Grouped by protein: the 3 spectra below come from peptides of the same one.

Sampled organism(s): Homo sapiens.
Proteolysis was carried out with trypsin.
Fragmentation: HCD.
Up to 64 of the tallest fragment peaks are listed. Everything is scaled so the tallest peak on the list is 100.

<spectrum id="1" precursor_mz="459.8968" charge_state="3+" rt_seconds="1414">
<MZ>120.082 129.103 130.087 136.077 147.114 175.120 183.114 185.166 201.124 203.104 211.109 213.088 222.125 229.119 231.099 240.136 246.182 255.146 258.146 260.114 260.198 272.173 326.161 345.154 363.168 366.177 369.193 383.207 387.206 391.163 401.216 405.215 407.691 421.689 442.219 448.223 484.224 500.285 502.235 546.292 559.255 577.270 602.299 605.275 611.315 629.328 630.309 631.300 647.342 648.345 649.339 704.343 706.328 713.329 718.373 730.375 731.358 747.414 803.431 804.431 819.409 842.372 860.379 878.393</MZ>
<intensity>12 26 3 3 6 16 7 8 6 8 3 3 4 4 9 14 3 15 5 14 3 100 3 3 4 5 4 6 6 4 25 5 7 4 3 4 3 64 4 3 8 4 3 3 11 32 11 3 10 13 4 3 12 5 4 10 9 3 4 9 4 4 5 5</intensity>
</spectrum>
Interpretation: EKFDGATEVEPR
ID confidence: 0.99
Competing matches: none close
Peak labels:
y1: 175.120
y2: 272.173
y3: 401.216
y4: 500.285
y5: 629.328
y6: 730.375
b2: 258.146
b3: 405.215
b5: 577.270
b8: 878.393
y2-NH3: 255.146
y3-H2O: 383.207
y5-H2O: 611.315
b2-H2O: 240.136
b3-H2O: 387.206
b4-H2O: 502.235
b5-H2O: 559.255
b7-H2O 2+: 366.177
b8-H2O: 860.379
internal EV-CO: 201.124
internal TE-CO: 203.104
internal EV-H2O: 211.109
internal TE-H2O: 213.088
internal EV: 229.119
internal TE: 231.099
internal FDGA: 391.163
internal KFDG: 448.223
F immonium: 120.082

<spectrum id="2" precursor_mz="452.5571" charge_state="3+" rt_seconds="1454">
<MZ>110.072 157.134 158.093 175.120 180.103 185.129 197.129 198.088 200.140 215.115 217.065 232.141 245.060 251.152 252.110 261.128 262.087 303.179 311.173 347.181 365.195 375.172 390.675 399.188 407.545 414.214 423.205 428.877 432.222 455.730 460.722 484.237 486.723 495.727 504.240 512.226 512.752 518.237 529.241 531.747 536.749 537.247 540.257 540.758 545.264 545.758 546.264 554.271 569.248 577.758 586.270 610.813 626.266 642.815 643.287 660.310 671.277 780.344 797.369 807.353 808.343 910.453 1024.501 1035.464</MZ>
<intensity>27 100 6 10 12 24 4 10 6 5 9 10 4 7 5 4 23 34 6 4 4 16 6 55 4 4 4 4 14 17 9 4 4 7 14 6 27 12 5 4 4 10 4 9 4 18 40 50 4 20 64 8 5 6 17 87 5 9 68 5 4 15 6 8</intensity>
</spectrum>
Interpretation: ALM(ox)NLHNNEAGR
ID confidence: 0.99
Competing matches: none close
Peak labels:
y1: 175.120
y2: 232.141
y3: 303.179
y4: 432.222
y5: 546.264
y6: 660.310
y7: 797.369
y7 2+: 399.188
y8: 910.453
y8 2+: 455.730
y9: 1024.501
y9 2+: 512.752
y10 2+: 586.270
y11 2+: 642.815
y11 3+: 428.877
b2: 185.129
y1-NH3: 158.093
y2-NH3: 215.115
y4-H2O: 414.214
y5-NH3: 529.241
y6-NH3: 643.287
y7-NH3: 780.344
y7-NH3 2+: 390.675
y9-NH3 2+: 504.240
y10-CH4SO 2+: 554.271
y10-NH3 2+: 577.758
y11-CH4SO 2+: 610.813
b9-H2O: 1035.464
b9-H2O 2+: 518.237
a2: 157.134
internal LH: 251.152
internal HN: 252.110
internal LM(ox): 261.128
internal M(ox)N: 262.087
internal NLH: 365.195
internal LM(ox)N: 375.172
H immonium: 110.072

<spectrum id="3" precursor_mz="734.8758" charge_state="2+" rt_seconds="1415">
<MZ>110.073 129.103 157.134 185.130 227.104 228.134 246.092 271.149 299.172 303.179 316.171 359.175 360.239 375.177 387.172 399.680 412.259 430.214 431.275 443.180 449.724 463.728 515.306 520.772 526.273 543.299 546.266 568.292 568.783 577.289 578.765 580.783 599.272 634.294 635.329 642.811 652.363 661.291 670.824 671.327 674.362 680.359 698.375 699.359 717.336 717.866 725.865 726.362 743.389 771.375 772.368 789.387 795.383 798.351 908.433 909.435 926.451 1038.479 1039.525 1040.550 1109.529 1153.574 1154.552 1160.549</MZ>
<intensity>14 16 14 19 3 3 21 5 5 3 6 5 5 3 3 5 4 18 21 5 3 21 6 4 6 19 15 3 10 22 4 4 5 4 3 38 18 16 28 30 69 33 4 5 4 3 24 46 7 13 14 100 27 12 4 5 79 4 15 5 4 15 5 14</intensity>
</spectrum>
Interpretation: ALMNLHN(deam)NEAGRK
ID confidence: 0.99
Competing matches: none close
Peak labels:
y3: 360.239
y4: 431.275
y6: 674.362
y7: 789.387
y8: 926.451
y8 2+: 463.728
y9: 1039.525
y10: 1153.574
y10 2+: 577.289
y11 2+: 642.811
y12 2+: 699.359
b2: 185.130
b3: 316.171
b4: 430.214
b5: 543.299
b6: 680.359
b7: 795.383
b8: 909.435
b9: 1038.479
b10: 1109.529
y1-H2O: 129.103
y7-H2O: 771.375
y7-NH3: 772.368
y8-H2O: 908.433
y10-H2O 2+: 568.292
y10-NH3 2+: 568.783
y11-NH3 2+: 634.294
b5-NH3: 526.273
a2: 157.134
a5: 515.306
a6: 652.363
parent-H2O 2+: 725.865
parent-NH3 2+: 726.362
internal NL: 228.134
internal MN: 246.092
internal LMN: 359.175
H immonium: 110.073

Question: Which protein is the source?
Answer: Protein Wnt-4 (WNT4, P56705).

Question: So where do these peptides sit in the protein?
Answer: ALMNLHNNEAGR (184-195), ALMNLHNNEAGRK (184-196), EKFDGATEVEPR (236-247).

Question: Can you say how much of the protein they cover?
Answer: They cover 7% of the protein, 25 of its 351 residues.